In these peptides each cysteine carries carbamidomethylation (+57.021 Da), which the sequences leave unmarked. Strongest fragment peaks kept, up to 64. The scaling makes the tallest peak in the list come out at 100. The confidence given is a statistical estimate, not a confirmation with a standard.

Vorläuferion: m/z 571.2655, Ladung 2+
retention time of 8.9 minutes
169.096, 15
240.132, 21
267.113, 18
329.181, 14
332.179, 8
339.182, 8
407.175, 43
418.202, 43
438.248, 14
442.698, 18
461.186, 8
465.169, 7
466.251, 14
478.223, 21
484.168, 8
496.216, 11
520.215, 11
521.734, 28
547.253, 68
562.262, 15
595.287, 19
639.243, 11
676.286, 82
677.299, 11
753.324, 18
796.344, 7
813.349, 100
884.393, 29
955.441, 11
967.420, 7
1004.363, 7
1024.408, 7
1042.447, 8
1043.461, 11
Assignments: 418.202 y4, 547.253 y5, 676.286 y6, 813.349 y7, 407.175 y7++, 884.393 y8, 442.698 y8++, 955.441 y9, 478.223 y9++, 1042.447 y10, 521.734 y10++, 329.181 b4, 595.287 b6, 967.420 b10, 169.096 b2-H2O, 240.132 b3-H2O, 562.262 prec-H2O++
Best match: VSAAHEEGGER [99%]
Precursor mass error: +0.4 ppm
Backbone bonds with an ion: 8 of 10
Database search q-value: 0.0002
Precursor neutral mass: 1140.516 Da
Stretches of unproven order: G8-E10

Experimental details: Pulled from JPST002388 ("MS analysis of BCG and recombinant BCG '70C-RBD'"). Recorded for this sample: organism: Mycobacterium bovis BCG; medium: Sauton medium; extract: SDS-PAGE gel band, in-gel trypsin digest. The proteins had been digested by trypsin. What were the spectra measured on? TripleTOF 5600.